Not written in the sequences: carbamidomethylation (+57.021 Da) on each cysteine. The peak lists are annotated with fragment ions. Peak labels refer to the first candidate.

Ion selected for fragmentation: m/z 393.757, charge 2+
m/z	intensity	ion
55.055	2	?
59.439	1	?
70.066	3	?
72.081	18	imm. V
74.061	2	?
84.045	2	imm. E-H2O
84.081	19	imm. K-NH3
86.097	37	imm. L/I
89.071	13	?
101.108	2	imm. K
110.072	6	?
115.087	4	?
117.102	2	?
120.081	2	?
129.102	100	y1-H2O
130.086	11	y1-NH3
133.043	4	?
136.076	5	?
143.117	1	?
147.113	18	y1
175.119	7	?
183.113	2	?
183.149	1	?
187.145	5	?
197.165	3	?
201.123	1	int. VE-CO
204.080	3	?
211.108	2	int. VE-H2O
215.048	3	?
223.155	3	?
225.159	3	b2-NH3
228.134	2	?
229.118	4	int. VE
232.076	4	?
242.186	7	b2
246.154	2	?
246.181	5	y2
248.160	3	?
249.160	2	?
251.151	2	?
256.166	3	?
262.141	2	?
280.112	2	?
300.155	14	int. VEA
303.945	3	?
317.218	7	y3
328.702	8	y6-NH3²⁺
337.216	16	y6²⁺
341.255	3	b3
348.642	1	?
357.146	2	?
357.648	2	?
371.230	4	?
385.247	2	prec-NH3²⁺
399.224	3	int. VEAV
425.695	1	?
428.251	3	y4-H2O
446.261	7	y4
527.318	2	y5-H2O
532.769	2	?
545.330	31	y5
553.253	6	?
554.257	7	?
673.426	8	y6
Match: LKVEAVK
Conf.: 99%
PTMs: none; Cleavages seen: 6 of 6; Source protein: Titin (Ttn, A2ASS6); Protein positions: 2708-2714; Species: Mus musculus; Residues whose order the peaks leave open: none

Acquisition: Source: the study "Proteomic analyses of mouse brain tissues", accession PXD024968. In terms of species, the sample is from Mus musculus. Tissue proteins run briefly into an SDS-PAGE gel, single band excised, trypsin digested; label-free shotgun LC-MS/MS on a Q Exactive HF; Mascot search against mouse SwissProt. Proteins were subjected to digestion with trypsin. Spectra were recorded on Q Exactive HF using HCD fragmentation.